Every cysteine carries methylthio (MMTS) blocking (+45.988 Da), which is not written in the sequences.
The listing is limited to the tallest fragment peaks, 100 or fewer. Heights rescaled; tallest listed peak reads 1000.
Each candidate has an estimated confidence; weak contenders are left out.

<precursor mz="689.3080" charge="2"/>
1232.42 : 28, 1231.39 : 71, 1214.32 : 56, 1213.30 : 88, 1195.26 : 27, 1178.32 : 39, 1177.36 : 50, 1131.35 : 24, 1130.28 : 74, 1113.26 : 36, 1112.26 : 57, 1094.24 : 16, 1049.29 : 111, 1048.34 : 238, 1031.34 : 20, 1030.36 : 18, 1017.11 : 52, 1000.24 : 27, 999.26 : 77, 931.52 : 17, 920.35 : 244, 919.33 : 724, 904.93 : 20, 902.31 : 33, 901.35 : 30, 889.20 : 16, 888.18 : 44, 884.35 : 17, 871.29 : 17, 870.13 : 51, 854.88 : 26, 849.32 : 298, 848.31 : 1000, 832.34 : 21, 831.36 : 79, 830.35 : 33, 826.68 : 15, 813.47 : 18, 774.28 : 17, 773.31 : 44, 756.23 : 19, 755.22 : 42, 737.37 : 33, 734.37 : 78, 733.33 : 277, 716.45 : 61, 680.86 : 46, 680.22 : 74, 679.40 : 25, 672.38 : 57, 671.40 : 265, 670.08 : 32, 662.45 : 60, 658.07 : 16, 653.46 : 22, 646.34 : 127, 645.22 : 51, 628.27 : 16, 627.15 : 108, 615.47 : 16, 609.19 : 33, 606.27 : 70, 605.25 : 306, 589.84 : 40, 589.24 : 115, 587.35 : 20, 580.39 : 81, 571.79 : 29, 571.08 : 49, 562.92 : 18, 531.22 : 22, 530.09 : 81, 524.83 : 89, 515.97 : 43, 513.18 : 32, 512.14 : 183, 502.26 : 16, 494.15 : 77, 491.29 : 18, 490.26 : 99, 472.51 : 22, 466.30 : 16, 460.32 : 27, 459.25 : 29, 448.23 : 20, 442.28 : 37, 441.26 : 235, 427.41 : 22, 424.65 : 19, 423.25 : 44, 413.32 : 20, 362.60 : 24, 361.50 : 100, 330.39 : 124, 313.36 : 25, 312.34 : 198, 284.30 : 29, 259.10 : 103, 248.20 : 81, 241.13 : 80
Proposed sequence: EAEEADQDELTK (very high, 99%)
Mods: none | Elemental formula: C55H88N14O27 | Calculated monoisotopic mass: 1376.5943 Da | Precursor mass error: +5.2 ppm | Share of listed intensity explained: 67% | Backbone bonds with an ion: 8 of 11 | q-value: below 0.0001 | Neutral mass: 1376.601 Da | Residues whose order the peaks leave open: E1-A2, E9-L10, T11-K12
Peaks accounted for: y2 = 248.20; y4 = 490.26; y5 = 605.25; y6 = 733.33; y7 = 848.31; y8 = 919.33; y9 = 1048.34; y9²⁺ = 524.83; y10 = 1177.36; y10²⁺ = 589.24; b4 = 459.25; b5 = 530.09; b6 = 645.22; b7 = 773.31; b8 = 888.18; b10 = 1130.28; y5-H2O = 587.35; y7-H2O = 830.35; y7-NH3 = 831.36; y8-H2O = 901.35; y8-NH3 = 902.31; y9-NH3 = 1031.34; y10-H2O²⁺ = 580.39; b4-H2O = 441.26; b5-H2O = 512.14; b6-H2O = 627.15; b7-H2O = 755.22; b9-H2O = 999.26; b11-H2O = 1213.30; b4-H2O 13C = 442.28; y4 13C = 491.29; b5-H2O 13C = 513.18; b5 13C = 531.22; y5 13C = 606.27; b6-H2O 13C = 628.27; y6 13C = 734.37; b7 13C = 774.28; y7-NH3 13C = 832.34; y7 13C = 849.32; b8 13C = 889.20; y8 13C = 920.35; y9 13C = 1049.29; b10 13C = 1131.35; y10 13C = 1178.32

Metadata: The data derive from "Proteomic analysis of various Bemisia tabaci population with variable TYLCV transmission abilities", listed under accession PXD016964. The sample under study is from Bemisia tabaci. Whole-body proteomes of nine laboratory-reared whitefly populations from two cryptic species (MEAM1 and MED) differing in their ability to transmit Tomato yellow leaf curl virus were compared. The aim was to find insect and bacterial symbiont proteins associated with efficient virus transmission, with three biological and three technical replicates per population. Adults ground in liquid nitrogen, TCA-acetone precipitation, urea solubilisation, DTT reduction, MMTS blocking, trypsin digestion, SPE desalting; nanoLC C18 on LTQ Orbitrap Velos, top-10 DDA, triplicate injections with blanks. Conditions of this sample: material: whole adult insects; medium: cotton seedlings. Proteins were proteolysed with trypsin. The instrument was LTQ Orbitrap Velos. Expect fragment mass errors of up to 0.5 m/z.